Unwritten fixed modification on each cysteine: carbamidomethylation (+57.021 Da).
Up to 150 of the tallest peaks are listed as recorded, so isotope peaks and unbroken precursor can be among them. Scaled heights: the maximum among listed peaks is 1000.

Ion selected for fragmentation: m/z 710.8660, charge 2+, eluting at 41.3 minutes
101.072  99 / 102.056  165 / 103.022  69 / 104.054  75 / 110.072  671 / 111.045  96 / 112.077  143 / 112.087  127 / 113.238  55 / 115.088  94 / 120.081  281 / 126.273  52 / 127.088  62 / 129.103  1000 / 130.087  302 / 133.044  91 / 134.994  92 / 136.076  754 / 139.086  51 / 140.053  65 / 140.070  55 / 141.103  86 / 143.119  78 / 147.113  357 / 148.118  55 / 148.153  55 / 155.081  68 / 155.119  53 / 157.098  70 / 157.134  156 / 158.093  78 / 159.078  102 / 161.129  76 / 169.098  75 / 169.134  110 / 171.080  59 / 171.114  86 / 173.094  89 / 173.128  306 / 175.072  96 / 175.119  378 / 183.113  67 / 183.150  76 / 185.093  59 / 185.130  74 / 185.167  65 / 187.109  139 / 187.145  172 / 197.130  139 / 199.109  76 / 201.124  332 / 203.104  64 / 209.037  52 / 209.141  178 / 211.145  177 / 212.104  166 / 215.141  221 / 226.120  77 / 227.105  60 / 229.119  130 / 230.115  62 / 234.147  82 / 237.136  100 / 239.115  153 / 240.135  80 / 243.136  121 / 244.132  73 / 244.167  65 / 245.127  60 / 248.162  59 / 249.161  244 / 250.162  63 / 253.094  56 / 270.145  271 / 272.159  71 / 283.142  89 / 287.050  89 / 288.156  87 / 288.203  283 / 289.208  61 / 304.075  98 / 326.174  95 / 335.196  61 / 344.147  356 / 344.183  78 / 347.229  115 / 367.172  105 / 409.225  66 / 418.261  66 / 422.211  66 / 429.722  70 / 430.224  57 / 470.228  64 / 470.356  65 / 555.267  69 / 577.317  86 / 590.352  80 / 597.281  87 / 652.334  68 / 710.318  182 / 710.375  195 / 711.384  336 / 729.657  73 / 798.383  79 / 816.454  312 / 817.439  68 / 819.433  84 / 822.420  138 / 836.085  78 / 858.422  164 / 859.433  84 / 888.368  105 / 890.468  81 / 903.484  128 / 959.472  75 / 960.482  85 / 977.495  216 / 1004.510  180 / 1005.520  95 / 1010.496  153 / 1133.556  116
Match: SSIETSPETAASLK
Posterior probability: 0.90
PTMs: none
Calculated mass: 1419.7093 Da
Mass error: +5.7 ppm
Explained intensity: 21%
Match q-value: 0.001
Taxon: Kuenenia stuttgartiensis
What each peak is: 129.10: y(1)-18, 147.11: y(1), 816.45: y(8), 130.09: y(1)-17, 270.15: b(3)-18, 1004.51: y(10), 102.06: imm E, 903.48: y(9), 1133.56: y(11), 347.23: y(3), 175.07: b(2), 1005.52: y(10) isotope, 288.16: b(3), 590.35: y(6), 418.26: y(4), 148.12: y(1) isotope

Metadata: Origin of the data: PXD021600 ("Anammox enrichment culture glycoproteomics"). Species listed for the study: Candidatus Kuenenia stuttgartensis and Candidatus Brocadia sapporoensis. Recorded for this sample: material: enrichment culture biomass. The proteins underwent trypsin digestion. Fragmentation was carried out by HCD, with Q Exactive as the instrument.